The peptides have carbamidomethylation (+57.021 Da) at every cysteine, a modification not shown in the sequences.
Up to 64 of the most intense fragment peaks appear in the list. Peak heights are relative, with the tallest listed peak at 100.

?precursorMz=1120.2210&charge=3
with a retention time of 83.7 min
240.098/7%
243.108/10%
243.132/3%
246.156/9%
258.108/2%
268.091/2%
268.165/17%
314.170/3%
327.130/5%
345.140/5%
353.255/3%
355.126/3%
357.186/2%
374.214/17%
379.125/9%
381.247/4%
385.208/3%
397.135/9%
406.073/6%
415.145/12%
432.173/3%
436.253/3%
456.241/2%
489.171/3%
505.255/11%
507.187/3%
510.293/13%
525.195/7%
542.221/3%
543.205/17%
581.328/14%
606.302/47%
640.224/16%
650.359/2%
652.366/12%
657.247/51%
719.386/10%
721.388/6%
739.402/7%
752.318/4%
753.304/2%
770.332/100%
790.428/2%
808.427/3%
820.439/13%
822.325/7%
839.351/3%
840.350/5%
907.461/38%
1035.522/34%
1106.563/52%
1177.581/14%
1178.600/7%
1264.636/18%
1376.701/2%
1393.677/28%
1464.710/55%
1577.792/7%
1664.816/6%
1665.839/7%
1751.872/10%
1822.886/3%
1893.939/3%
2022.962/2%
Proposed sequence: (pyro)-QSSEQNLSVPVALEAASSIAESAAQSTITMQAR, 99%
Mods: cyclisation to pyroglutamate on the N-terminus | Calculated mass: 3357.6358 Da | Backbone bonds with an ion: 22 of 32 | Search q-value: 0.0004 | Precursor neutral mass: 3357.641 Da
Ions assigned: int QN 243.11, int LE 243.13, y2 246.16, a3 258.11, b3-H2O 268.09, int PVA 268.17, int ALE 314.17, int SEQ-H2O 327.13, int SEQ 345.14, y3-NH3 357.19, y3 374.21, int PVAL 381.25, int ALEA 385.21, b4-H2O 397.14, b4 415.15, int SSEQ 432.17, y4 505.26, int PVALE 510.29, b5-H2O 525.20, b5 543.21, int PVALEA 581.33, y5 606.30, b6-NH3 640.22, b6 657.25, y6 719.39, b7-H2O 752.32, b7-NH3 753.30, b7 770.33, y7 820.44, b8-H2O 839.35, y8 907.46, y9 1035.52, y10 1106.56, y12 1264.64, y13 1393.68, y14 1464.71, y15 1577.79, y16 1664.82, y17 1751.87, y18 1822.89, y19 1893.94, y20 2022.96

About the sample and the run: Proteomics-type runs of Bacillus samples. Experimental condition: organism: Bacillus sp. Protease for the digest: trypsin.